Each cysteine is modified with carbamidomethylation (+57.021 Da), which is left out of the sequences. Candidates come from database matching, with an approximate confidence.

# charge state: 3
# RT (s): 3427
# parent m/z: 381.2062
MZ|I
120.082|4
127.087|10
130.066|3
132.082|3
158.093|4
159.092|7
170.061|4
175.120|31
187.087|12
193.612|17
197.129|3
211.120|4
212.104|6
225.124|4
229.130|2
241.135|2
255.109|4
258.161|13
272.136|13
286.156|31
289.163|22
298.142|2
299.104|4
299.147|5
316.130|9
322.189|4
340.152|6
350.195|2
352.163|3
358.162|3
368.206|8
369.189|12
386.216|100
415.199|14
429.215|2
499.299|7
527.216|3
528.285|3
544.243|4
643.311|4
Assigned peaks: 386.216 -> y3; 286.156 -> b2; 175.120 -> y1; 289.163 -> y2; 193.612 -> y3++; 415.199 -> b3; 258.161 -> a2; 272.136 -> y2-NH3; 369.189 -> y3-NH3; 316.130 -> int WE; 368.206 -> y3-H2O; 499.299 -> y4; 159.092 -> W immonium; 212.104 -> int PN; 340.152 -> int ELD-H2O; 158.093 -> y1-NH3; 643.311 -> b5; 544.243 -> int WELD; 358.162 -> int ELD; 528.285 -> b4; 429.215 -> int WEL
Proposed sequence: VWELDLPNR, 0.99
Elemental formula: C52H80N14O15 | Mass error: +3.5 ppm | Species: Homo sapiens | Measured neutral mass: 1140.597 Da

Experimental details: The sample derives from Homo sapiens. Proteolysis: trypsin. The method of fragmentation was HCD.